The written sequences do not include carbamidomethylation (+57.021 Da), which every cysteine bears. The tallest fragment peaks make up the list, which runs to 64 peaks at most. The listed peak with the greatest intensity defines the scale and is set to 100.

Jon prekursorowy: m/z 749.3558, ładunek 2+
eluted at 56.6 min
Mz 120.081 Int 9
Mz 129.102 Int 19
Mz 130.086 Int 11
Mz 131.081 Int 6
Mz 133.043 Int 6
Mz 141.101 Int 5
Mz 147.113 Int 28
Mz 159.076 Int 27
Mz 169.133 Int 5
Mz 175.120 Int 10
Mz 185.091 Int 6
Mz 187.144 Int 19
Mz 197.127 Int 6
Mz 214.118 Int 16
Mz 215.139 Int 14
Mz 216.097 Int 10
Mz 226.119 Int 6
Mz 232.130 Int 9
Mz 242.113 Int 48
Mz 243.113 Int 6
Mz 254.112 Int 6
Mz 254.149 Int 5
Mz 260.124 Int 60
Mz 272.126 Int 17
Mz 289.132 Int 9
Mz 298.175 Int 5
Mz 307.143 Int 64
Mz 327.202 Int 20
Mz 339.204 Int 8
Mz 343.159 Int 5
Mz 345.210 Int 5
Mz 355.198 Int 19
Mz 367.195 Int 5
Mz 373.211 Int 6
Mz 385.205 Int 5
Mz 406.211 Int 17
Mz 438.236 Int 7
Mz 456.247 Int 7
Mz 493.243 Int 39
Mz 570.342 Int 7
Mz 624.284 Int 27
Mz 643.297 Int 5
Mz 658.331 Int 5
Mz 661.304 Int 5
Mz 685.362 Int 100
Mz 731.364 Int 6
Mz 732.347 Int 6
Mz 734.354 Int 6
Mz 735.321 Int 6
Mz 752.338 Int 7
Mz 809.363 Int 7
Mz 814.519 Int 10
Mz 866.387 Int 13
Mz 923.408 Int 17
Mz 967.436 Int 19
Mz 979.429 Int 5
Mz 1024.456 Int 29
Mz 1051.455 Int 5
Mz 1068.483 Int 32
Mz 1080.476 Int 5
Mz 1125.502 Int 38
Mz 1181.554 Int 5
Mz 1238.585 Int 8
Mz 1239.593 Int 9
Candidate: not identified
Observed mass: 1496.697 Da

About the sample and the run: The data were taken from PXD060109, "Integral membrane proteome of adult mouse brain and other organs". The sample was taken from Mus musculus. Sample details: genotype: wild type; material: skeletal muscle; extract: integral membrane fraction (carbonate-extracted); time: adult. The digest was prepared with trypsin.